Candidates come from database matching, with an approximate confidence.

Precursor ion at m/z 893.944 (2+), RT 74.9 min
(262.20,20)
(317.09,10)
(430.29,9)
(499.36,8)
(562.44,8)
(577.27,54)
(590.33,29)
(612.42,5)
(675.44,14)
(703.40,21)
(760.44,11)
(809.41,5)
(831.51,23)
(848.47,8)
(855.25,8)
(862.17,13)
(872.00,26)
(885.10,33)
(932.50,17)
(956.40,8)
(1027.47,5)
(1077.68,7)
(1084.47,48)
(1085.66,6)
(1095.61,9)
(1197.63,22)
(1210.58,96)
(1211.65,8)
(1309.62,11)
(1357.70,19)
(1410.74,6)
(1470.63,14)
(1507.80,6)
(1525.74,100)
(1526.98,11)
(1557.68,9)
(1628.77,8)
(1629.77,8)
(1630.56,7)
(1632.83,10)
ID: (tmt)-SLC(cam)IGATYDVTDSR
Match probability: 99%
Chemical formula: C72[13C]4H124N19[15N]O27S
Calculated monoisotopic mass: 1785.8770 Da
Explained intensity: 84%
Cleavages seen: 12 of 13
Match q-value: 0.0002
Protein: Pescadillo homolog (PES1, O00541)
Location: 359-372
Ions assigned: 262.20: y2, 317.09: b1, 430.29: b2, 562.44: a3, 577.27: y5, 590.33: b3, 675.44: a4, 703.40: b4, 760.44: b5, 831.51: b6, 855.25: y7, 885.10: prec-H2O^2, 932.50: b7, 956.40: y8, 1027.47: y9, 1077.68: b8-H2O, 1084.47: y10, 1085.66: y10 isotope, 1095.61: b8, 1197.63: y11, 1210.58: b9, 1211.65: b9 isotope, 1309.62: b10, 1357.70: y12, 1410.74: b11, 1470.63: y13, 1507.80: b12-H2O, 1525.74: b12

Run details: This one is from Homo sapiens. The protease here was trypsin. Which instrument and fragmentation? Orbitrap Fusion Lumos and CID. The fragment scans are low resolution (about ±0.5 m/z).